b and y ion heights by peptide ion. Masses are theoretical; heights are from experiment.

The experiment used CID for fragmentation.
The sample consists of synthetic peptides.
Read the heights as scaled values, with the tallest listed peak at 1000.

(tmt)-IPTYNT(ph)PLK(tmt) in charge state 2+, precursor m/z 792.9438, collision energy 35
* 343.254;270 "b1"
* 376.276;250 "y1"
* 441.238;10 "y5^2"
* 489.360;40 "y2"
* 541.355;20 "b3"
* 573.294;40 "y7^2"
* 586.413;1000 "y3"
* 621.820;90 "y8^2"
* 704.418;90 "b4"
* 767.427;20 "y4"
* 818.461;40 "b5"
* 881.469;30 "y5"
* 999.475;30 "b6"
* 1044.533;20 "y6"
* 1096.528;20 "b7"
* 1145.581;100 "y7"
* 1209.612;80 "b8"
* 1242.633;260 "y8"

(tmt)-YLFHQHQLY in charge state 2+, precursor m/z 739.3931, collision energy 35
* 393.234;20 "b1"
* 395.726;10 "b4^2"
* 423.224;20 "y3"
* 459.755;20 "b5^2"
* 506.318;20 "b2"
* 528.285;120 "b6^2"
* 543.280;20 "y8^2"
* 560.283;80 "y4"
* 592.314;690 "b7^2"
* 648.856;1000 "b8^2"
* 653.386;60 "b3"
* 688.341;30 "y5"
* 790.445;100 "b4"
* 825.400;20 "y6"
* 918.503;160 "b5"
* 972.469;20 "y7"
* 1055.562;100 "b6"

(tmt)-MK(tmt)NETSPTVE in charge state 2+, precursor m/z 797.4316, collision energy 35
* 361.211;20 "b1"
* 445.229;100 "y4"
* 532.261;140 "y5"
* 575.321;320 "b6^2"
* 617.330;20 "y9^2"
* 623.847;50 "b7^2"
* 633.309;30 "y6"
* 674.371;1000 "b8^2"
* 718.469;60 "b2"
* 723.905;850 "b9^2"
* 762.352;50 "y7"
* 832.512;20 "b3"
* 961.554;50 "b4"
* 1062.602;80 "b5"
* 1149.634;250 "b6"
* 1233.652;40 "y9"
* 1246.687;20 "b7"
* 1347.734;30 "b8"

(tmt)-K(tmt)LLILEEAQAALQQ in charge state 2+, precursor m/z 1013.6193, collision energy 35
* 388.219;50 "y3"
* 459.256;20 "y4"
* 530.293;30 "y5"
* 587.428;50 "b1"
* 649.428;80 "b7^2"
* 658.352;240 "y6"
* 684.947;120 "b8^2"
* 700.512;60 "b2"
* 729.389;100 "y7"
* 748.976;280 "b9^2"
* 784.495;600 "b10^2"
* 813.596;90 "b3"
* 820.013;1000 "b11^2"
* 858.432;90 "y8"
* 876.555;600 "b12^2"
* 926.680;230 "b4"
* 940.585;880 "b13^2"
* 987.474;90 "y9"
* 1039.764;90 "b5"
* 1100.558;60 "y10"
* 1168.807;70 "b6"
* 1213.642;20 "y11"
* 1297.849;60 "b7"
* 1326.726;40 "y12"
* 1368.887;100 "b8"
* 1496.945;110 "b9"
* 1567.982;90 "b10"
* 1639.019;100 "b11"
* 1752.104;100 "b12"

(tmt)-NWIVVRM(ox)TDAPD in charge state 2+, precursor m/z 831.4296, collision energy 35
* 530.292;56 "b2"
* 643.377;167 "b3"
* 680.866;1000 "b9^2"
* 716.384;333 "b10^2"
* 742.445;222 "b4"
* 764.911;389 "b11^2"
* 1431.762;56 "b10"

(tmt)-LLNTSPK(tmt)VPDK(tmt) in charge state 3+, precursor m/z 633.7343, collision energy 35
* 343.254;180 "b1"
* 344.216;20 "y4^2"
* 376.276;600 "y1"
* 456.338;140 "b2"
* 491.303;70 "y2"
* 570.381;160 "b3"
* 571.371;570 "y6^2"
* 588.355;730 "y3"
* 606.889;540 "b7^2"
* 614.887;220 "y7^2"
* 656.424;690 "b8^2"
* 665.411;60 "y8^2"
* 671.429;100 "b4"
* 687.424;120 "y4"
* 704.950;20 "b9^2"
* 722.432;250 "y9^2"
* 758.461;200 "b5"
* 762.464;1000 "b10^2"
* 778.974;510 "y10^2"
* 855.514;20 "b6"
* 1044.682;10 "y5"
* 1141.734;30 "y6"
* 1311.840;20 "b8"

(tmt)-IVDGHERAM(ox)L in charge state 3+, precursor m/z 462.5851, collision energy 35
* 343.254;23 "b1"
* 350.174;116 "y3"
* 376.219;116 "b5^2"
* 386.692;93 "y6^2"
* 415.203;744 "y7^2"
* 440.740;47 "b6^2"
* 506.276;70 "y4"
* 518.790;70 "b7^2"
* 554.309;93 "b8^2"
* 557.350;1000 "b3"
* 614.371;186 "b4"
* 627.827;209 "b9^2"
* 635.318;233 "y5"

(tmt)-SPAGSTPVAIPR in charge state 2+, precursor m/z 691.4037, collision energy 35
* 272.172;90 "y2"
* 317.202;380 "b1"
* 377.235;10 "y7^2"
* 385.256;20 "y3"
* 414.255;30 "b2"
* 456.293;40 "y4"
* 484.780;20 "y10^2"
* 485.292;70 "b3"
* 533.306;20 "y11^2"
* 542.314;40 "b4"
* 555.361;10 "y5"
* 629.346;50 "b5"
* 652.414;170 "y6"
* 730.393;170 "b6"
* 753.462;50 "y7"
* 827.446;30 "b7"
* 840.494;40 "y8"
* 897.515;120 "y9"
* 926.514;50 "b8"
* 968.552;70 "y10"
* 997.552;160 "b9"
* 1065.605;1000 "y11"
* 1110.636;200 "b10"
* 1207.688;20 "b11"

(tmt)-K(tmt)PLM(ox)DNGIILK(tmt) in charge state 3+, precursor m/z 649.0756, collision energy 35
* 294.218;111 "b1^2"
* 376.276;333 "y1"
* 489.360;667 "y2"
* 530.317;1000 "b5^2"
* 587.428;556 "b1"
* 602.444;1000 "y3"
* 615.849;556 "b7^2"
* 672.391;1000 "b8^2"
* 715.528;111 "y4"
* 728.934;667 "b9^2"
* 772.549;222 "y5"
* 785.476;222 "b10^2"
* 886.592;556 "y6"

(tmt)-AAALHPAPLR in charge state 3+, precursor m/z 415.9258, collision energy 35
* 175.119;20 "y1"
* 277.176;270 "y5^2"
* 345.706;70 "y6^2"
* 347.216;720 "b5^2"
* 385.256;150 "y3"
* 395.742;20 "b6^2"
* 431.261;50 "b7^2"
* 443.282;50 "b3"
* 456.293;50 "y4"
* 536.329;50 "b9^2"
* 553.346;1000 "y5"
* 556.366;700 "b4"
* 693.424;140 "b5"

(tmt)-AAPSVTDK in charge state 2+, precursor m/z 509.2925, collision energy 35
* 147.113;70 "y1"
* 262.140;419 "y2"
* 275.148;23 "y5^2"
* 301.207;163 "b1"
* 359.193;23 "y7^2"
* 363.187;604 "y3"
* 372.244;326 "b2"
* 462.256;209 "y4"
* 469.297;209 "b3"
* 549.288;47 "y5"
* 556.329;442 "b4"
* 646.341;140 "y6"
* 655.398;1000 "b5"
* 717.378;70 "y7"
* 756.445;768 "b6"
* 871.472;977 "b7"

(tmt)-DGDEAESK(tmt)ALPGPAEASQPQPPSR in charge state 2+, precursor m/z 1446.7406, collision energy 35
* 456.257;50 "y4"
* 517.246;50 "b3"
* 646.288;30 "b4"
* 681.368;120 "y6"
* 717.325;30 "b5"
* 809.426;20 "y7"
* 846.368;70 "b6"
* 896.458;40 "y8"
* 933.400;20 "b7"
* 963.496;20 "b15^2"
* 967.496;140 "y9"
* 980.544;10 "y17^2"
* 1024.060;90 "y18^2"
* 1088.582;10 "y19^2"
* 1096.538;50 "y10"
* 1124.100;60 "y20^2"
* 1188.621;360 "y21^2"
* 1219.116;30 "b20^2"
* 1246.135;30 "y22^2"
* 1264.628;70 "y12"
* 1274.646;810 "y23^2"
* 1290.658;130 "b8"
* 1321.650;80 "y13"
* 1359.685;40 "b23^2"
* 1361.695;390 "b9"
* 1418.702;1000 "y14"
* 1474.779;560 "b10"
* 1531.786;190 "y15"
* 1571.832;20 "b11"
* 1602.823;150 "y16"
* 1628.853;30 "b12"
* 1796.943;20 "b14"
* 1925.986;90 "b15"
* 1960.081;30 "y17"
* 1997.023;20 "b16"